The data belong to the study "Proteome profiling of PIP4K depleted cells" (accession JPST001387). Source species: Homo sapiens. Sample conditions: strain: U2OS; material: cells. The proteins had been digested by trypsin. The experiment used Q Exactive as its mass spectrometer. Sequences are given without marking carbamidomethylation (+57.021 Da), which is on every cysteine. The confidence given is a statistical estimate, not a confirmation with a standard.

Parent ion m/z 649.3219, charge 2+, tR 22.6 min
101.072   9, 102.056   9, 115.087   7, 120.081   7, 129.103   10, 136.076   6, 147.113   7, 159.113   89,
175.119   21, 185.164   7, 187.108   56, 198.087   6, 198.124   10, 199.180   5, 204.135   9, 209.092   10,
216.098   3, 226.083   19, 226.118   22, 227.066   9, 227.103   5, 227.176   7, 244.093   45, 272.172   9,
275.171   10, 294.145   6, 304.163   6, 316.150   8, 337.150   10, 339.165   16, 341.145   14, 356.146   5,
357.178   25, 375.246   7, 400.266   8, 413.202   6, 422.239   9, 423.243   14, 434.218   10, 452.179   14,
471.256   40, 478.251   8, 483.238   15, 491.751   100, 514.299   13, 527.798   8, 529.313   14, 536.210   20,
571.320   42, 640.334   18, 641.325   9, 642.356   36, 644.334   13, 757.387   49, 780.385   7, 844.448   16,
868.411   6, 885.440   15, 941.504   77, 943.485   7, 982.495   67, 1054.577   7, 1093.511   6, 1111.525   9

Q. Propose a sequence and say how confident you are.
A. SVEPQDAGPLER (confidence 0.99)

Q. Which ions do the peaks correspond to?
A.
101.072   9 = Imm-Q, 102.056   9 = Imm-E, 115.087   7 = unknown, 120.081   7 = unknown, 129.103   10 = unknown, 136.076   6 = unknown, 147.113   7 = unknown, 159.113   89 = a_2+,
175.119   21 = y_1+, 185.164   7 = unknown, 187.108   56 = b_2+, 198.087   6 = unknown, 198.124   10 = int(PQ-CO), 199.180   5 = unknown, 204.135   9 = unknown, 209.092   10 = int(EP-H2O),
216.098   3 = int(QD-CO), 226.083   19 = unknown, 226.118   22 = int(PQ), 227.066   9 = unknown, 227.103   5 = int(EP), 227.176   7 = unknown, 244.093   45 = int(QD), 272.172   9 = unknown,
275.171   10 = unknown, 294.145   6 = unknown, 304.163   6 = y_2+, 316.150   8 = b_3+, 337.150   10 = unknown, 339.165   16 = unknown, 341.145   14 = int(PQD), 356.146   5 = unknown,
357.178   25 = unknown, 375.246   7 = unknown, 400.266   8 = unknown, 413.202   6 = b_4+, 422.239   9 = unknown, 423.243   14 = unknown, 434.218   10 = y_8-H2O++, 452.179   14 = unknown,
471.256   40 = unknown, 478.251   8 = unknown, 483.238   15 = y_9-NH3++, 491.751   100 = y_9++, 514.299   13 = y_4+, 527.798   8 = unknown, 529.313   14 = unknown, 536.210   20 = unknown,
571.320   42 = y_5+, 640.334   18 = unknown, 641.325   9 = unknown, 642.356   36 = y_6+, 644.334   13 = unknown, 757.387   49 = y_7+, 780.385   7 = unknown, 844.448   16 = unknown,
868.411   6 = y_8-NH3+, 885.440   15 = y_8+, 941.504   77 = unknown, 943.485   7 = unknown, 982.495   67 = y_9+, 1054.577   7 = unknown, 1093.511   6 = unknown, 1111.525   9 = unknown

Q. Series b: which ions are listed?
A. b2, b3 and b4.